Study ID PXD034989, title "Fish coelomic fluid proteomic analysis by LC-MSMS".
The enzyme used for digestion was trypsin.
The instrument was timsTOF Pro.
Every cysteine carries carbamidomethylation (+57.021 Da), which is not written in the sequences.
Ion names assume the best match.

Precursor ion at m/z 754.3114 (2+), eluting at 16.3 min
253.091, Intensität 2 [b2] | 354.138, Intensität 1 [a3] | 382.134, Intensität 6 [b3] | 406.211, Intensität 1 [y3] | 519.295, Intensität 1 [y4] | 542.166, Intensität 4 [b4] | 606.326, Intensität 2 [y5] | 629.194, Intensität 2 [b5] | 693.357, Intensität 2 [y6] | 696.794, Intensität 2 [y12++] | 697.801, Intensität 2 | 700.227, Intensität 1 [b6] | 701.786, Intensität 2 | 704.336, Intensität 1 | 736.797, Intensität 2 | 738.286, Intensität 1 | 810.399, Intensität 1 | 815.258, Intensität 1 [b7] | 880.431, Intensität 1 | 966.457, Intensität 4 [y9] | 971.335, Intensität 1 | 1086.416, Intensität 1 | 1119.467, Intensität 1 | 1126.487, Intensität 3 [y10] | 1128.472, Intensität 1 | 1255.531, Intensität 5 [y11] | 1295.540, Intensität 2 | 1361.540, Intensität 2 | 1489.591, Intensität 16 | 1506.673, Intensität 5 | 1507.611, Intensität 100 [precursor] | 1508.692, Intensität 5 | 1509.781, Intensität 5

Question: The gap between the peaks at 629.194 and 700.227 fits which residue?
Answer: The separation is 71.033, consistent with alanine (A) at residue mass 71.037.

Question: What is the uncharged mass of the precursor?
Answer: Subtract 1.00728 from the m/z and multiply the result by 2: 1506.608 Da.

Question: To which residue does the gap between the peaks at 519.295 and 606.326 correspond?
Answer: The residue matching the gap of 87.031 is serine (S), residue mass 87.032.

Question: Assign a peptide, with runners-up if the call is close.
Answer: DHECSADSSLCVK
Confidence: almost certain
Not ruled out: none in contention